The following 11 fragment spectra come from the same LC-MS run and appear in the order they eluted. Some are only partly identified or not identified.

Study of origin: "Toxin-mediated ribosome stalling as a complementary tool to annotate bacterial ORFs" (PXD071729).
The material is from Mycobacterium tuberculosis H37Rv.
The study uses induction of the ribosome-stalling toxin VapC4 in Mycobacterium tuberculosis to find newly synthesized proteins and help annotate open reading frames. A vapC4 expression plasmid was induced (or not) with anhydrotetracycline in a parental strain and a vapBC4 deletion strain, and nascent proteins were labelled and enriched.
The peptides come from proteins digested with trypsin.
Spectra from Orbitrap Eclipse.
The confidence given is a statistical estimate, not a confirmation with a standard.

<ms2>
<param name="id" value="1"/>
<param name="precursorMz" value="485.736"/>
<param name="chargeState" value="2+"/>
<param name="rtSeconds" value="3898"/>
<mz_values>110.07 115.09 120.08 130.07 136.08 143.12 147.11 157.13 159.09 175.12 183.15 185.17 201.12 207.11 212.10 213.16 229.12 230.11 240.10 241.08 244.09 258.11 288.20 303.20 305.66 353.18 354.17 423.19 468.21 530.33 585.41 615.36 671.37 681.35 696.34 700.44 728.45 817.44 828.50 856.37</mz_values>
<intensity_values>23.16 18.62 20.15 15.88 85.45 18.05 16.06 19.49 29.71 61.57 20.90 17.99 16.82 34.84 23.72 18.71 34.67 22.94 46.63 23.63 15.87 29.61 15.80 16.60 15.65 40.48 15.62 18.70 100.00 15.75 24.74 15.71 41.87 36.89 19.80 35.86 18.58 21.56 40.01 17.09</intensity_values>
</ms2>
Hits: no confident match

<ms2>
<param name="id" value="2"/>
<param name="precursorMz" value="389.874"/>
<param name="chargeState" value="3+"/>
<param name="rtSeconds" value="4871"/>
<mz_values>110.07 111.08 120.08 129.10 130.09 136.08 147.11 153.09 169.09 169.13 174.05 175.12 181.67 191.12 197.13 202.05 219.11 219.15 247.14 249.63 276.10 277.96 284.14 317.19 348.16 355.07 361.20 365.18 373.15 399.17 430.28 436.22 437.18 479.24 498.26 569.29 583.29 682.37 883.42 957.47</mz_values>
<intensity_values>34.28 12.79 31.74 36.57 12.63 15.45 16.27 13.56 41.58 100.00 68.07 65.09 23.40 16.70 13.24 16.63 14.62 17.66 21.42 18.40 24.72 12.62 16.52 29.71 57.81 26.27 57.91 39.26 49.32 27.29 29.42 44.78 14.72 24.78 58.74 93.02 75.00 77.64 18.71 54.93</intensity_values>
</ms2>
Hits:
1. LPGW[Dioxidation]IAHWR	90%
Bonds covered: 5 of 8
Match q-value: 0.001
From protein: Citrate synthase 1 (gltA2, P9WPD5)
Protein's organism: Mycobacterium tuberculosis
Order not fixed by the main ion series: L1-P2, G3-I5
Peaks accounted for: y_1+ +R 175.12, y_2+ +W 361.20, y_3+ +H 498.26, y_3++ 249.63, y_4+ +A 569.29, y_7+ +GW[Dioxidation]I 957.47, y_7++ 479.24, y_6-NH3+ 883.42, int(PGW[Dioxidation]) 373.15, immonium H 110.07

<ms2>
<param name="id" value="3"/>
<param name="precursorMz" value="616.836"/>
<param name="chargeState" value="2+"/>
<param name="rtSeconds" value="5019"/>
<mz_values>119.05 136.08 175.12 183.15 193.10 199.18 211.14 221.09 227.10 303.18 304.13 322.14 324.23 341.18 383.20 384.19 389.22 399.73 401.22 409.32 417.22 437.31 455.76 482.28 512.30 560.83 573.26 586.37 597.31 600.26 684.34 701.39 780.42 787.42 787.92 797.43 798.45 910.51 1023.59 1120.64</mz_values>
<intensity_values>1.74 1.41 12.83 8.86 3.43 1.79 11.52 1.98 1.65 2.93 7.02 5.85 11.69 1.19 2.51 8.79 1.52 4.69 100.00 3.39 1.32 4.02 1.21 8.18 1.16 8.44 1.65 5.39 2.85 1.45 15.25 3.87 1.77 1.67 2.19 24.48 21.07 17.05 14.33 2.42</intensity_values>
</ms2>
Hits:
1. GYTLPN[Deamidated]GLQLR	98%
Bonds covered: 6 of 10
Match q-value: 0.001
From protein: Gamma-glutamyl phosphate reductase (proA, P9WHV1)
Protein's organism: Mycobacterium tuberculosis
Order not fixed by the main ion series: G1-Y2, G7-L10
Peaks accounted for: y_1+ +R 175.12, y_5+ 586.37, y_6+ +N[Deamidated] 701.39, y_7+ +P 798.45, y_7++ 399.73, b_2+ +GY 221.09, b_3+ +T 322.14, b_3-H2O+ 304.13, b_4-H2O+ 417.22, a_2+ 193.10, immonium Y 136.08

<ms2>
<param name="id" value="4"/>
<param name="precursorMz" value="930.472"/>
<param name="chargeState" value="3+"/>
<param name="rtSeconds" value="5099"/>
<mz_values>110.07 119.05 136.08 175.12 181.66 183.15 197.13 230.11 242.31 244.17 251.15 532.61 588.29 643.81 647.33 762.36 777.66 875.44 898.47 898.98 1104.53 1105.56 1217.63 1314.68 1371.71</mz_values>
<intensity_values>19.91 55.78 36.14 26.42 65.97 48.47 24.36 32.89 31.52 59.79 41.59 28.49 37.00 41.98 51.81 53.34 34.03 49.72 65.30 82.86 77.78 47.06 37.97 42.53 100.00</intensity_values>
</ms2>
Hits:
1. LHGVVHC[Carbamidomethyl]AGGSQTIGPITQIDSQAWR picked at isotope +1	90%
Bonds covered: 9 of 25
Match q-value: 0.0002
From protein: Probable short-chain type dehydrogenase/reductase (Rv3485c, O06348)
Protein's organism: Mycobacterium tuberculosis
Order not fixed by the main ion series: L1-H2, G3-I14, T18-Q19, S22-W25
Peaks accounted for: y_1+ +R 175.12, y_5+ 647.33, y_6+ +D 762.36, y_7+ +I 875.44, y_9+ +TQ 1104.53, y_10+ +I 1217.63, y_11+ +P 1314.68, y_12+ +G 1371.71, b_2+ +LH 251.15, b_13-H2O++ 643.81, int(QT) 230.11, immonium H 110.07

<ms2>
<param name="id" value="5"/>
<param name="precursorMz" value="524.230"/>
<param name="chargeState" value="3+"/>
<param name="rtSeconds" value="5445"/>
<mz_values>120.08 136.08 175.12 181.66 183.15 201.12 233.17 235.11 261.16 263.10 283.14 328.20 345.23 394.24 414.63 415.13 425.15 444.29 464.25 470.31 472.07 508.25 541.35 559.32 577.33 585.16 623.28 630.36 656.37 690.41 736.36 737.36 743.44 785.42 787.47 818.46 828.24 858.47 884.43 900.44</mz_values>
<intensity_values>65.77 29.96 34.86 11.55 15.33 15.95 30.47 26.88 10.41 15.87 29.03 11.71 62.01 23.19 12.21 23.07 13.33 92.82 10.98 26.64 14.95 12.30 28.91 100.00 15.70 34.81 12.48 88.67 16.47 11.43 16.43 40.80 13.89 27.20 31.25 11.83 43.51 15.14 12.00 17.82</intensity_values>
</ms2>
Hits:
1. AM[Oxidation]AELQDLADVGLR with an iron(III) ion in place of three protons (+52.911 Da) (unlocalised)	90%
From protein: HTH-type transcriptional regulator MmpR5 (mmpR5, I6Y8F7)
Protein's organism: Mycobacterium tuberculosis
Peaks accounted for: y_1+ +R 175.12, y_3+ +GL 345.23, y_4+ +V 444.29, y_5+ +D 559.32, y_6+ +A 630.36, y_7+ +L 743.44, y_8+ +D 858.47, b_4+ 472.07, b_5+ +L 585.16, b_7+ +QD 828.24, y_3-NH3+ 328.20

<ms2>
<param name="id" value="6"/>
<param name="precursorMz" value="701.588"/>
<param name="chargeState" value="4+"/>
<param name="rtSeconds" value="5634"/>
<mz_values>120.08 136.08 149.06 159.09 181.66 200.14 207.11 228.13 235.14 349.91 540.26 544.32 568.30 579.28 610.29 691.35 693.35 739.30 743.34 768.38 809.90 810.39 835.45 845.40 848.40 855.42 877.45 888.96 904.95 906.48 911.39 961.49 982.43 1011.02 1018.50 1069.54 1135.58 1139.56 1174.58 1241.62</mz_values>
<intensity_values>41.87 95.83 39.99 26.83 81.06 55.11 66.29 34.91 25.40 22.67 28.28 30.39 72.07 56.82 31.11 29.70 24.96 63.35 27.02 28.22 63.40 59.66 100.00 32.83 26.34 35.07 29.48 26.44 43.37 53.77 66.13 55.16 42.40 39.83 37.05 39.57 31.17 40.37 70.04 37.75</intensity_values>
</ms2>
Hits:
1. INHERVDEALATDATAIATAC[Carbamidomethyl]PFC[Carbamidomethyl]R picked at isotope +1	90%
Bonds covered: 6 of 24
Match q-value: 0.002
From protein: Probable iron-sulfur-binding reductase (Rv0338c, O33268)
Protein's organism: Mycobacterium tuberculosis
Order not fixed by the main ion series: I1-N2, H3-A14, T15-I17, T19-A20, P22-R25
Peaks accounted for: y_4+ 579.28, y_5+ +C[Carbamidomethyl] 739.30, y_7+ +TA 911.39, y_8+ +A 982.43, b_2+ +IN 228.13, b_14++ 768.38, b_15-H2O++ 809.90, b_15-NH3++ 810.39, b_16-H2O++ 845.40, a_2+ 200.14, immonium F 120.08

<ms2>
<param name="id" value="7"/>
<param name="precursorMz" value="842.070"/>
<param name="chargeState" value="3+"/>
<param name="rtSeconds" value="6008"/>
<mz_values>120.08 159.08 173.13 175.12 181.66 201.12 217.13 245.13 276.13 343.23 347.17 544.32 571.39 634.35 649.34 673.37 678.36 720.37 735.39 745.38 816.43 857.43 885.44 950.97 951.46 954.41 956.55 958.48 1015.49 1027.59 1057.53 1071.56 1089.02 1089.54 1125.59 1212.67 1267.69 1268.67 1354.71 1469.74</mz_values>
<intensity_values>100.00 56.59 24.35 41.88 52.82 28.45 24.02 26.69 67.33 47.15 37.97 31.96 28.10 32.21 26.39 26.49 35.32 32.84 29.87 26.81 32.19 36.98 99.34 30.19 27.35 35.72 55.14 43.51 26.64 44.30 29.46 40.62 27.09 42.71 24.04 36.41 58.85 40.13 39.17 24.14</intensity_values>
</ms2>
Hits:
1. GAFAFEGQM[Oxidation]VDSPVLTHAETMLR picked at isotope +1	99%
Bonds covered: 13 of 22
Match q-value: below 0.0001
From protein: Citrate lyase subunit beta-like protein (citE, P9WPE1)
Protein's organism: Mycobacterium tuberculosis
Order not fixed by the main ion series: G1-F3, G7-V10, P13-V14, E19-L22
Peaks accounted for: y_1+ +R 175.12, y_5+ 649.34, y_6+ +A 720.37, y_7+ +H 857.43, y_8+ +T 958.48, y_9+ +L 1071.56, y_11+ +PV 1267.69, y_11++ 634.35, y_12+ +S 1354.71, y_13+ +D 1469.74, y_13++ 735.39, y_17++ 950.97, y_18++ +E 1015.49, y_19++ +F 1089.02, b_3+ +GAF 276.13, b_4+ +A 347.17, immonium F 120.08

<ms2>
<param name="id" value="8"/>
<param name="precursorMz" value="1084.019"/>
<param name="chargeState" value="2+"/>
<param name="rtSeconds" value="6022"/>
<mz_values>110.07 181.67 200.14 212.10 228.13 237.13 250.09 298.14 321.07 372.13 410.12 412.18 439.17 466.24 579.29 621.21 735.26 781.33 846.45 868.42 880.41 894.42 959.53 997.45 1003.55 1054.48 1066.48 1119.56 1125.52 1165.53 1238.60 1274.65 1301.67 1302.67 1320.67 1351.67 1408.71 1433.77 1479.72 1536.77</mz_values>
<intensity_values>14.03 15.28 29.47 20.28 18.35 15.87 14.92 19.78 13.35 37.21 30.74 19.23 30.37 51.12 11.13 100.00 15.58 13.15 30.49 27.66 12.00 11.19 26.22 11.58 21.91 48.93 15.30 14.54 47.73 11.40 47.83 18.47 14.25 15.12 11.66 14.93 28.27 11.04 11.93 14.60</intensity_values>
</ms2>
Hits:
1. VHPEALQALC[Carbamidomethyl]TVLNPNC[Carbamidomethyl]C[Carbamidomethyl]A	90%
Bonds covered: 8 of 18
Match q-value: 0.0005
From protein: Possible transcriptional regulatory protein (Probably ArsR-family) (Rv2640c, I6Y1A7)
Protein's organism: Mycobacterium tuberculosis
Order not fixed by the main ion series: V1-H2, P3-A8, T11-L13, P15-N16, C18-A19
Peaks accounted for: y_2+ +C[Carbamidomethyl]A 250.09, y_3+ +C[Carbamidomethyl] 410.12, y_5+ +PN 621.21, y_6+ +N 735.26, b_2+ +VH 237.13, b_8+ 846.45, b_9+ +L 959.53, b_10+ +C[Carbamidomethyl] 1119.56, b_12-H2O+ 1301.67, b_12-NH3+ 1302.67, int(PEA) 298.14, int(PNC[Carbamidomethyl]) 372.13, immonium H 110.07

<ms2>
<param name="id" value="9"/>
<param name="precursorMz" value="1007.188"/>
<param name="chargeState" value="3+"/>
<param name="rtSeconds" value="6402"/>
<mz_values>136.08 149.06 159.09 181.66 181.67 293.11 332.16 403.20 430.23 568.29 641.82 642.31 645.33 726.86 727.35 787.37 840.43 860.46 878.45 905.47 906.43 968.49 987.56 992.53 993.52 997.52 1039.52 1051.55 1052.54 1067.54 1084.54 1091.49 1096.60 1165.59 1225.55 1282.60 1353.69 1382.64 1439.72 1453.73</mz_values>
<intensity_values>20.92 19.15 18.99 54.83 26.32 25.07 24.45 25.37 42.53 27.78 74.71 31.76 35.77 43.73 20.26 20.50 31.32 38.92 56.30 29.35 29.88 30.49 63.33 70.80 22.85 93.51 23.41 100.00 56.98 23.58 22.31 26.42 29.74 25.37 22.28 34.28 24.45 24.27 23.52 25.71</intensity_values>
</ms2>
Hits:
1. VAAHAYNIQANEVAIGMTIPYAALEIM[Oxidation]K picked at isotope +1	90%
Bonds covered: 8 of 27
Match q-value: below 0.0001
From protein: Probable enoyl-CoA hydratase EchA3 (Enoyl hydrase) (Unsaturated acyl-CoA hydratase) (Crotonase) (echA3, I6Y8B5)
Protein's organism: Mycobacterium tuberculosis
Order not fixed by the main ion series: V1-N7, N11-E12, V13-A14, G16-I19, P20-K28
Peaks accounted for: y_9+ 1051.55, y_13+ 1453.73, b_7+ 727.35, b_8+ +I 840.43, b_9+ +Q 968.49, b_10+ +A 1039.52, b_12+ +NE 1282.60, b_12++ 641.82, b_14++ +VA 726.86, y_16-NH3++ 860.46, b_11-H2O++ 568.29, int(PYA) 332.16, int(IGMT) 403.20, immonium Y 136.08

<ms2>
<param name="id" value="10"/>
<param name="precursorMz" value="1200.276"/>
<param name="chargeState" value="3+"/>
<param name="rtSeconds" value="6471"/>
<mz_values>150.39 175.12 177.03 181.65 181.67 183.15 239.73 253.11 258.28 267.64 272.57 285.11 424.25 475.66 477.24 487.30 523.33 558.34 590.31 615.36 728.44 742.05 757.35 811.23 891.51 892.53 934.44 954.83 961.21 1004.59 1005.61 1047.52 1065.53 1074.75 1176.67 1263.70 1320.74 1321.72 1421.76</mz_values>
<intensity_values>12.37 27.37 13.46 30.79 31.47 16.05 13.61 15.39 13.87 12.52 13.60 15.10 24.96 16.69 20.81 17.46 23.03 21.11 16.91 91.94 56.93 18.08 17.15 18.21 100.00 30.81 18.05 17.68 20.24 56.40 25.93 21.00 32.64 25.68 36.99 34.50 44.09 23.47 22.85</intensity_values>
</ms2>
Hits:
1. ALYELGM[Oxidation]TGIPIVNVNNNC[Carbamidomethyl]STGSTALYLGAQAIR picked at isotope +1	85%
2. none of these	15%
Bonds covered: 14 of 33
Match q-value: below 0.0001
From protein: propanoyl-CoA C-acyltransferase (ltp1, O33332)
Protein's organism: Mycobacterium tuberculosis
Order not fixed by the main ion series: A1-E4, G6-I10, P11-S20, T24-A25, Q31-I33
Peaks accounted for: y_1+ +R 175.12, y_4+ +QAI 487.30, y_5+ +A 558.34, y_6+ +G 615.36, y_7+ +L 728.44, y_8+ +Y 891.51, y_9+ +L 1004.59, y_11+ +TA 1176.67, y_12+ +S 1263.70, y_13+ +G 1320.74, y_14+ +T 1421.76, b_4+ 477.24, b_5+ +L 590.31, b_10+ 1065.53, b_9-H2O+ 934.44, b_10-H2O+ 1047.52, int(PIVNV) 523.33

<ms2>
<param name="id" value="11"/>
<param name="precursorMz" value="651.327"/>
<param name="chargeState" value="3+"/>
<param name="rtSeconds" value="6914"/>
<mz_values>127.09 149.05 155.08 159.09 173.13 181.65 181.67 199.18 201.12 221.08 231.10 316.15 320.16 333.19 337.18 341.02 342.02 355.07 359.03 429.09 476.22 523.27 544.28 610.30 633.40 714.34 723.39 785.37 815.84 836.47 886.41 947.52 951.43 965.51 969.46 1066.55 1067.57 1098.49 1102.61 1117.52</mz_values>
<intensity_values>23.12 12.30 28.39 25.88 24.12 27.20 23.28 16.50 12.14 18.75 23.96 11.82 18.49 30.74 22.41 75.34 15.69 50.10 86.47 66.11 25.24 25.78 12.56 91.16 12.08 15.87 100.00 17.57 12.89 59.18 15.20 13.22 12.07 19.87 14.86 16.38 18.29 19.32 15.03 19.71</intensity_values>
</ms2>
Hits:
1. GPLSTEEATTELLSWW[Trp->Kynurenin]K	55%
2. GPLSTEEATTELLSW[Trp->Kynurenin]WK	35%
From protein: Probable poly(A) polymerase PcnA (Polynucleotide adenylyltransferase) (NTP polymerase) (RNA adenylating enzyme) (Poly(A) polymerase) (pcnA, L7N672)
Protein's organism: Mycobacterium tuberculosis
Peaks accounted for (best match): y_2+ +W[Trp->Kynurenin]K 337.18, y_3+ +W 523.27, y_4+ +S 610.30, y_5+ +L 723.39, y_6+ +L 836.47, y_7+ +E 965.51, y_8+ +T 1066.55, b_2+ +GP 155.08, b_7+ 714.34, b_8+ +A 785.37, b_9+ +T 886.41, y_2-NH3+ 320.16, b_10-H2O+ 969.46, b_11-H2O+ 1098.49, a_2+ 127.09, int(LS-CO) 173.13, int(LS) 201.12, int(TE) 231.10, immonium W 159.09